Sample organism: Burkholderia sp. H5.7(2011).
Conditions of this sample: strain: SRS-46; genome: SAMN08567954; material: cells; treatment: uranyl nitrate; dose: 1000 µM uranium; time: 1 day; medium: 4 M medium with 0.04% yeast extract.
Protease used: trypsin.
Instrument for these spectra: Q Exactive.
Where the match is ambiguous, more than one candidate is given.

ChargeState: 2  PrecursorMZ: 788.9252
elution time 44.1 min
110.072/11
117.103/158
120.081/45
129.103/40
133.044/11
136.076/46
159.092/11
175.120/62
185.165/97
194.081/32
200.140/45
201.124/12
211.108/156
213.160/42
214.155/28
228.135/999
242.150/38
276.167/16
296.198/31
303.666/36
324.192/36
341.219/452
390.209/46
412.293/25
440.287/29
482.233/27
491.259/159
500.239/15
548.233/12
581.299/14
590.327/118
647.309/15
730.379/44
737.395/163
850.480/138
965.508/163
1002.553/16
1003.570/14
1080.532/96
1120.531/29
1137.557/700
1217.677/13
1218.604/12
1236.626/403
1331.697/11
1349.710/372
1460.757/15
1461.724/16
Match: VQLVGDDLFVTNTR [confident, 99%]
Calculated mass: 1575.8257 Da
Precursor error: +6.4 ppm
Matched intensity: 89%
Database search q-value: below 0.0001
Protein: Enolase (eno, A0AA88Z326)
Neutral mass: 1575.836 Da
Order taken from the database: V1-Q2
Fragment annotation: y1 = 175.120, y2 = 276.167, y3 = 390.209, y4 = 491.259, y5 = 590.327, y6 = 737.395, y7 = 850.480, y8 = 965.508, y9 = 1080.532, y10 = 1137.557, y11 = 1236.626, y12 = 1349.710, b2 = 228.135, b3 = 341.219, b4 = 440.287, y10-NH3 = 1120.531, y11-H2O = 1218.604, y12-H2O = 1331.697, y13-H2O²⁺ = 730.379, b2-NH3 = 211.108, b3-NH3 = 324.192, a2 = 200.140, a4 = 412.293, LV-CO internal = 185.165, VT internal = 201.124, LV internal = 213.160, QL-CO internal = 214.155, QL internal = 242.150, imm F = 120.081